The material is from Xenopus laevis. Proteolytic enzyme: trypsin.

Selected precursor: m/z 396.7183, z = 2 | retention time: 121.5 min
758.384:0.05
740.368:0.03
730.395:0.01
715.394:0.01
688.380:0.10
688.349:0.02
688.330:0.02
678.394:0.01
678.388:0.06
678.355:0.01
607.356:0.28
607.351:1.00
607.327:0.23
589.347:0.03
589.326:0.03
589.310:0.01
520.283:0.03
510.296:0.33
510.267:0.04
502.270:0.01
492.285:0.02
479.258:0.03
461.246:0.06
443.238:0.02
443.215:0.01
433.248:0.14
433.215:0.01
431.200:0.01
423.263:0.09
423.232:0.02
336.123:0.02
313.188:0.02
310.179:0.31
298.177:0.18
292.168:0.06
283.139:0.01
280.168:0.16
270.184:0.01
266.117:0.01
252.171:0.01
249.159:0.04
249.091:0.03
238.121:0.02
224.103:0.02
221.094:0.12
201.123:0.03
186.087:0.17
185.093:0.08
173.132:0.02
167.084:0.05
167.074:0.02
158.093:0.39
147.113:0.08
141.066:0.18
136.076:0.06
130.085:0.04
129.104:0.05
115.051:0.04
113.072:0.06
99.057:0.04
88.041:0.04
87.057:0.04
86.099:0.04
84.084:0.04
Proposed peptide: NAPSLYK
Match probability: 0.99
Calculated mass: 791.4178 Da
Share of listed intensity explained: 65%
Bond coverage: 6 of 6
Fragment ions: 84.08: K-17 immonium, 86.10: L/I immonium, 87.06: a1, 129.10: y1-18, 130.09: y1-17, 136.08: Y immonium, 147.11: y1, 158.09: a2, 167.08: int. PS-18, 173.13: int. SL-28, 185.09: int. PS, 186.09: b2, 201.12: int. SL, 266.12: b3-17, 280.17: int. PSL-18, 283.14: b3, 292.17: y2-18, 298.18: int. PSL, 310.18: y2, 423.26: y3, 461.25: int. PSLY, 492.29: y4-18, 510.30: y4, 589.35: y5-18, 607.35: y5, 678.39: y6